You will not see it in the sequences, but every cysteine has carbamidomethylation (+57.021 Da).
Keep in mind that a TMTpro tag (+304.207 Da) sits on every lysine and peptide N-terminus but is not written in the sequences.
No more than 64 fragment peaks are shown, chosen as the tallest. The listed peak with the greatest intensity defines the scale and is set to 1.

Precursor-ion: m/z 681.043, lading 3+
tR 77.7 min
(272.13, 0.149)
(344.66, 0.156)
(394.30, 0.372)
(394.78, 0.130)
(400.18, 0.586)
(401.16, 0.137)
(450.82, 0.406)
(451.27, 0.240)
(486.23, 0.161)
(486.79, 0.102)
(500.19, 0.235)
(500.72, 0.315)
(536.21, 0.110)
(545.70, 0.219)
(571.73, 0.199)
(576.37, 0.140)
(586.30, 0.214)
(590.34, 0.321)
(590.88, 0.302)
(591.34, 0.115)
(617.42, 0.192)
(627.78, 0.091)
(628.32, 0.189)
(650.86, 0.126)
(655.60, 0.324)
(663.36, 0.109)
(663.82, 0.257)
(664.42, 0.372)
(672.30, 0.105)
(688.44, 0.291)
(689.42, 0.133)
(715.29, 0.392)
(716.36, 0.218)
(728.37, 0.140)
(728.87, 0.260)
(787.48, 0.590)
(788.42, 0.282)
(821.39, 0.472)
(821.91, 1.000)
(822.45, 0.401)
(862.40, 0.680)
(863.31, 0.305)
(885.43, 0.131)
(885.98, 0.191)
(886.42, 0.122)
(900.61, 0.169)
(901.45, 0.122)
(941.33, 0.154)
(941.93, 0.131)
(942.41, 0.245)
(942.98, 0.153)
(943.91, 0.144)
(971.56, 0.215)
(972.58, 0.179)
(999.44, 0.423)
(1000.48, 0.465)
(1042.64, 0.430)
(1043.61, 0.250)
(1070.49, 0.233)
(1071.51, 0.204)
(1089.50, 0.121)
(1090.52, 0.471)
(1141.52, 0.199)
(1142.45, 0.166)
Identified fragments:
b13²⁺ 821.91
y7 862.40
b5 787.48
y3 400.18
b8 1042.64
y8 999.44
y6 715.29
b9²⁺ 590.34
y8²⁺ 500.72
y7 isotope 863.31
b4 688.44
b5 isotope 788.42
b11²⁺ 728.87
b10²⁺ 663.82
b8 isotope 1043.61
y9 1070.49
y6 isotope 716.36
b7 971.56
y5 586.30
y10²⁺ 571.73
y10 1141.52
b3 617.42
b6 900.61
y10 isotope 1142.45
y2 272.13
y3 isotope 401.16
b4 isotope 689.42
b14²⁺ 885.43
b6 isotope 901.45
y11²⁺ 627.78
Rank 1: IQAAVIAAHFEADQPR
Assignment confidence: confident
Other candidates: none
Formula: C85[13C]7H146N24[15N]2O26
Bonds covered: 11 of 15
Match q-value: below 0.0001
Precursor neutral mass: 2040.107 Da
Residues whose order the peaks leave open: I1-A3, A12-D13, P15-R16

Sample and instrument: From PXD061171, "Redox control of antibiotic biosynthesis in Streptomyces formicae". Origin (species): Streptomyces formicae. Recorded for this sample: material: whole-cell biomass; medium: SFM agar; time: 5 days growth. The digestion used trypsin. Acquisition details: instrument Orbitrap Eclipse, fragmentation CID. MS2 resolution: low (0.5 m/z tolerance).